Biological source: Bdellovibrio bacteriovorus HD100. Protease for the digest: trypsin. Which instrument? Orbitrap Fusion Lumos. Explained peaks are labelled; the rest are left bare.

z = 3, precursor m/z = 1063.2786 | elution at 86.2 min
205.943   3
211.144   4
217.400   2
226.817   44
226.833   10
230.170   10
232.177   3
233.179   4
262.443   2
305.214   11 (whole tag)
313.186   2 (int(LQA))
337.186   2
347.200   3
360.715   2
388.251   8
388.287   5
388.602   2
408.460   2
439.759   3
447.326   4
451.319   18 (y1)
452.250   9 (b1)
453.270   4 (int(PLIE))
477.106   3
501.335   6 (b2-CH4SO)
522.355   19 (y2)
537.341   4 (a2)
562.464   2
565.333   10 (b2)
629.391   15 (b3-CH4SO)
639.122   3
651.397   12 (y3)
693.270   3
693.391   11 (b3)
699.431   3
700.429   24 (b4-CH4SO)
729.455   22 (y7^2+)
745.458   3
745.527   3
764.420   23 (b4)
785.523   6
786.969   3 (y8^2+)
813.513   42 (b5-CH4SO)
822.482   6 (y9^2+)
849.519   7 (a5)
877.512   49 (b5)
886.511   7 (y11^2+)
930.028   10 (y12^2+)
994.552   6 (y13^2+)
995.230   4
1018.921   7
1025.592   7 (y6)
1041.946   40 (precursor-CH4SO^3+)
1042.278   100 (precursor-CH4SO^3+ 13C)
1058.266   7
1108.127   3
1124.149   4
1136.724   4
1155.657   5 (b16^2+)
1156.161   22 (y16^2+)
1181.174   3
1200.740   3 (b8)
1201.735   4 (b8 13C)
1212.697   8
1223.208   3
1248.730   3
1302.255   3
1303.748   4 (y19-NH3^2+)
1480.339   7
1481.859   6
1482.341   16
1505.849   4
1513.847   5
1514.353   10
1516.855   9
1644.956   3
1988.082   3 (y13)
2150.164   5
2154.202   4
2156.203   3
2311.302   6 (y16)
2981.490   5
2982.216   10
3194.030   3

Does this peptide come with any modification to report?
Yes (a TMTpro tag on the N-terminus, oxidation on M1, a TMTpro tag on K15 and a TMTpro tag on K21).

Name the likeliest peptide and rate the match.
(tmtpro)-M(ox)LQALPLIESGAADK(tmtpro)FNLEAK(tmtpro)
Confidence: 99%

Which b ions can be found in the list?
b1, b2, b3, b4, b5, b8 and b16.

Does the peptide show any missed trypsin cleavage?
1; cleavage was missed after K15.